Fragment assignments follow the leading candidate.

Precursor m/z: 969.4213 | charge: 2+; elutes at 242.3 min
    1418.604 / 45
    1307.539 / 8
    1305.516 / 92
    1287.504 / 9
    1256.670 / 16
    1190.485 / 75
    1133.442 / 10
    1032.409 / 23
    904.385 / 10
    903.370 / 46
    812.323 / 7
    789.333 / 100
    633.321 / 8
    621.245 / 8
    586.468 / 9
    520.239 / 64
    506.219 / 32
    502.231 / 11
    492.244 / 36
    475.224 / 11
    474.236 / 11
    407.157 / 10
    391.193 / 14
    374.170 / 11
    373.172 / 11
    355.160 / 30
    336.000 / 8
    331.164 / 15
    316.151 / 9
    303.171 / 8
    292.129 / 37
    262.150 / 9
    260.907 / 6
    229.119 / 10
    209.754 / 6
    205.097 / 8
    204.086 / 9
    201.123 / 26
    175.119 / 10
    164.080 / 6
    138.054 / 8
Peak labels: 175.12 is y1, 262.15 is y2, 391.19 is y3, 506.22 is y4, 621.25 is y5, 789.33 is y7, 903.37 is y8, 1032.41 is y9, 1190.49 is y11, 1305.52 is y12, 1418.60 is y13, 229.12 is b2, 316.15 is b3, 373.17 is b4, 520.24 is b5, 633.32 is b6, 374.17 is y3-17, 1287.50 is y12-18, 355.16 is b4-18, 502.23 is b5-18, 201.12 is a2, 492.24 is a5, 205.10 is int GF, 292.13 is int SGF
Proposed peptides:
- DLSGFIDGTENPADDESR - almost certain
PTMs: none | Monoisotopic mass: 1936.8286 Da | Precursor error: -0.3 ppm | Cleavages seen: 14 of 17 | Order not shown by the fragments: D1-L2, G8-T9, P12-A13

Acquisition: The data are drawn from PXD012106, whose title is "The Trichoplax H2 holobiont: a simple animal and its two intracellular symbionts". Sample: Trichoplax sp. H2. Sample details: material: whole animals. The digesting enzyme was trypsin. The fragmentation method was HCD, and the measurements were made on Q Exactive.